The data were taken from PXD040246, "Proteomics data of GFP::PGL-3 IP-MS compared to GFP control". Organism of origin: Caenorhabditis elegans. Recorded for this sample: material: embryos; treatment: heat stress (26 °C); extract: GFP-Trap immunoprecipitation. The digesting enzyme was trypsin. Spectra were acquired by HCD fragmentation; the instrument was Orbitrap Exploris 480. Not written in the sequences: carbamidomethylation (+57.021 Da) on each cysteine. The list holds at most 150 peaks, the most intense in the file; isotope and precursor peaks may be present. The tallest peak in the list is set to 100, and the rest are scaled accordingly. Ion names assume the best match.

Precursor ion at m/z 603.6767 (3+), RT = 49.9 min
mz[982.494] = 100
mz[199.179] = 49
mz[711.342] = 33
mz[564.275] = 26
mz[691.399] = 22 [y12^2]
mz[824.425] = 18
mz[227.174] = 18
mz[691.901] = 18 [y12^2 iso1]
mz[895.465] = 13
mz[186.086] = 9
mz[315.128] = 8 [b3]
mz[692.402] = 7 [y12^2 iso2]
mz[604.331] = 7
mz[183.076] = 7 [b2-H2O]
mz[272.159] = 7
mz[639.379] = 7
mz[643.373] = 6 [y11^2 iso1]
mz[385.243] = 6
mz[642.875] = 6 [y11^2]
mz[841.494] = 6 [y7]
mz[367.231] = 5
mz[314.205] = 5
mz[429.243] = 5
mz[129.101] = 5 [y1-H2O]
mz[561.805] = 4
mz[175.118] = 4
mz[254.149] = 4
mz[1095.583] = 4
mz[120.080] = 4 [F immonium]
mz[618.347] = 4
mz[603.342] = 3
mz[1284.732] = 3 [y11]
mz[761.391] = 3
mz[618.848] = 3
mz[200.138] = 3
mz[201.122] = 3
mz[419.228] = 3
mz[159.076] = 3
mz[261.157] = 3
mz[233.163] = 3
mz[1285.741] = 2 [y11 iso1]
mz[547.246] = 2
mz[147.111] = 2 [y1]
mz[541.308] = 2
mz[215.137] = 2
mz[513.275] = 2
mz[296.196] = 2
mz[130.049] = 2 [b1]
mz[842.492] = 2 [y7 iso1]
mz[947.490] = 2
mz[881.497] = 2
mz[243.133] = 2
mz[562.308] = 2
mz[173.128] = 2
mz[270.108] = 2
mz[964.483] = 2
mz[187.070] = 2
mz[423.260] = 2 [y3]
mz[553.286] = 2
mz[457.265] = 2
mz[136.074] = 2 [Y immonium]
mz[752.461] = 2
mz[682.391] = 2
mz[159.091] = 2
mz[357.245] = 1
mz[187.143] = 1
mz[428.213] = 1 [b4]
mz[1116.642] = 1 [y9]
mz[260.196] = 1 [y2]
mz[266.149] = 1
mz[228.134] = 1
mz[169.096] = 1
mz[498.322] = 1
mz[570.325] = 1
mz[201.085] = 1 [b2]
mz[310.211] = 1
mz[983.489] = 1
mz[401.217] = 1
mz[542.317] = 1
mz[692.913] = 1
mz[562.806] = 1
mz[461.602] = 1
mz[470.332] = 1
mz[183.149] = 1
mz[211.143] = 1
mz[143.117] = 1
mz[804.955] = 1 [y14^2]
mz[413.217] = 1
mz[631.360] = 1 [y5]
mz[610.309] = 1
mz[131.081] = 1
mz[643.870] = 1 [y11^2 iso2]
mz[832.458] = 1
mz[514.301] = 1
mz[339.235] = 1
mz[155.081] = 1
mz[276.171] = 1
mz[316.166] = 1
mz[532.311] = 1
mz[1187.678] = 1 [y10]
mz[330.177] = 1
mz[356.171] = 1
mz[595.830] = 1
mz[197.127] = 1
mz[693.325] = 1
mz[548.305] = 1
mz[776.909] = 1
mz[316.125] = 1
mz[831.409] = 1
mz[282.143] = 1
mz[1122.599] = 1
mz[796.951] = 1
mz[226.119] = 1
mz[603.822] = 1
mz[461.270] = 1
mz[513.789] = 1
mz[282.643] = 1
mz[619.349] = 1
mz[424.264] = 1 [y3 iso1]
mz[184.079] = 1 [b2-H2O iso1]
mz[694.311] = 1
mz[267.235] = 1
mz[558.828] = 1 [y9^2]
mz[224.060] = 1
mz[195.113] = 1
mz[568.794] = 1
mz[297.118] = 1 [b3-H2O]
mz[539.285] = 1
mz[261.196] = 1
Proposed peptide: (+42.01)-SANLPPAFKPIAHYIK, 90%
Mods: acetylation on the N-terminus | Calculated mass: 1807.9985 Da | Share of listed intensity explained: 21% | Protein match: HAUS6_N domain-containing protein (CELE_T23G11.7, P90969) | Residues: 2-17 | Organism: Caenorhabditis elegans